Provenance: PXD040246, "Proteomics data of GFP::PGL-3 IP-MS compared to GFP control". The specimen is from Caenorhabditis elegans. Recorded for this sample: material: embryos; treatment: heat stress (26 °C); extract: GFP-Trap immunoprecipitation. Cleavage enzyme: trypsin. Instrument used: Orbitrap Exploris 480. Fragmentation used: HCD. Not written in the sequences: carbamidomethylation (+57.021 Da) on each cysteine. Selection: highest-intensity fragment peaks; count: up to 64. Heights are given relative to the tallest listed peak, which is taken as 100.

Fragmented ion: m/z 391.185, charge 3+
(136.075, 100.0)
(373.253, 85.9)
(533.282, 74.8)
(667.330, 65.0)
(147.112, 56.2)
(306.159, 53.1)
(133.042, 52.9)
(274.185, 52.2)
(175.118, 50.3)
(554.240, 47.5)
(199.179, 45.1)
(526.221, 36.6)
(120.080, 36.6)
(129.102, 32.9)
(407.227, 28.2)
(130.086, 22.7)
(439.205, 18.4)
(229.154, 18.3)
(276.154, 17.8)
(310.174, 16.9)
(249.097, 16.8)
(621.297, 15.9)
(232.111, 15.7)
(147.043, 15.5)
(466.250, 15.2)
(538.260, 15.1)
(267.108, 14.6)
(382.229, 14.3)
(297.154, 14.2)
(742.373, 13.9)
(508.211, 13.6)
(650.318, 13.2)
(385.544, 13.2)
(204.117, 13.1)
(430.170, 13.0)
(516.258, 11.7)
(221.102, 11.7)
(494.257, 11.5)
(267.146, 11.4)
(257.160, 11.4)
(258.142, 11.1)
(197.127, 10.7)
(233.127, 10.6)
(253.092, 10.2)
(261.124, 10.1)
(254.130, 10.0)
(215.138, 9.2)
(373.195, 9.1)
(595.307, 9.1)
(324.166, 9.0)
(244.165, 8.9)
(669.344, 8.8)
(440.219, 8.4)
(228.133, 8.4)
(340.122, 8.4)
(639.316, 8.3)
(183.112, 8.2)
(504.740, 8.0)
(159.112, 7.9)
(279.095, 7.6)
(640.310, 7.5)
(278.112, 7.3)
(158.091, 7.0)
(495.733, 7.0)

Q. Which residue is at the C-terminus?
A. Lysine, i.e. K.

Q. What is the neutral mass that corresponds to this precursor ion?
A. The expression (m/z − 1.00728) × 3 evaluates to 1170.533 Da.

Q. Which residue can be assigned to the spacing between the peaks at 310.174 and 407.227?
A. The step is 97.053; proline (P) has residue mass 97.053 and matches it.

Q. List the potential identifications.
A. YEHFTSPYK - 99%

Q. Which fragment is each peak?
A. 120.08 -> imm. F; 129.10 -> y1-H2O; 130.09 -> y1-NH3; 136.08 -> imm. Y; 147.11 -> y1; 204.12 -> y3(2+); 310.17 -> y2; 407.23 -> y3; 430.17 -> b3; 440.22 -> y7(2+); 494.26 -> y4; 495.73 -> y8-H2O(2+); 504.74 -> y8(2+); 595.31 -> y5; 742.37 -> y6